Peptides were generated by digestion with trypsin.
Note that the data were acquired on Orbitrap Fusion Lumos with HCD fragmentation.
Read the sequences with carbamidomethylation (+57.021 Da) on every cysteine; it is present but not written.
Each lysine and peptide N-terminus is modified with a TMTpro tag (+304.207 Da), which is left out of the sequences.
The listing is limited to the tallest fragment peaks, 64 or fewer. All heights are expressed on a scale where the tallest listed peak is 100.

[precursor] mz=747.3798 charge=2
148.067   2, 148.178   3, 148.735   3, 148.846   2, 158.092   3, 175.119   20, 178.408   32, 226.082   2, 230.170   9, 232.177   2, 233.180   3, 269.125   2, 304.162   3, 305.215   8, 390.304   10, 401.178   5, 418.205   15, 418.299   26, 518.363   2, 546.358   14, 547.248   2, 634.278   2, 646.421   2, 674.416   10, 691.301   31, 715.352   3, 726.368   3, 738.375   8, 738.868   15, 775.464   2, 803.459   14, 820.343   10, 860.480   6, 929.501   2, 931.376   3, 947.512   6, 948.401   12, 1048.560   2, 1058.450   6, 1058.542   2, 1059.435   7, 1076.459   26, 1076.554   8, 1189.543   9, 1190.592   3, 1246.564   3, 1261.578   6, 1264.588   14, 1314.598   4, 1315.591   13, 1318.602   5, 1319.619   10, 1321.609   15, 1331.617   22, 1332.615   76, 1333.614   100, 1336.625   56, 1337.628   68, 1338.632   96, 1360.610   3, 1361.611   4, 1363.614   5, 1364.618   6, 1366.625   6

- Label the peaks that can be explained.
  175.119: y1+ +R, 304.162: y2+ +E, 418.205: y3+ +N, 547.248: y4+ +E, 634.278: y5+ +S, 691.301: y6+ +G, 820.343: y7+ +E, 948.401: y8+ +Q, 1076.459: y9+ +Q, 418.299: b1+ +L, 546.358: b2+ +Q, 674.416: b3+ +Q, 803.459: b4+ +E, 860.480: b5+ +G, 947.512: b6+ +S, 1076.554: b7+ +E, 1190.592: b8+ +N, 158.092: y1-NH3+, 401.178: y3-NH3+, 931.376: y8-NH3+, 1058.450: y9-H2O+, 1059.435: y9-NH3+, 929.501: b6-H2O+, 1058.542: b7-H2O+, 390.304: a1+, 518.363: a2+, 646.421: a3+, 775.464: a4+, 1048.560: a7+, 738.375: p-H2O++, 738.868: p-NH3++, 305.215: intact tag

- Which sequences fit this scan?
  {"LQQEGSENER": "firm, 99%"}

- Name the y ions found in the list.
  y1, y2, y3, y4, y5, y6, y7, y8 and y9.

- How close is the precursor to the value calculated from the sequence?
  Calculation gives m/z 747.3794, hence an error of +0.5 ppm.

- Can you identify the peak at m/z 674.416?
  The peak at m/z 674.416 is assigned to b3+, which represents the first 3 residues (LQQ), charge 1+.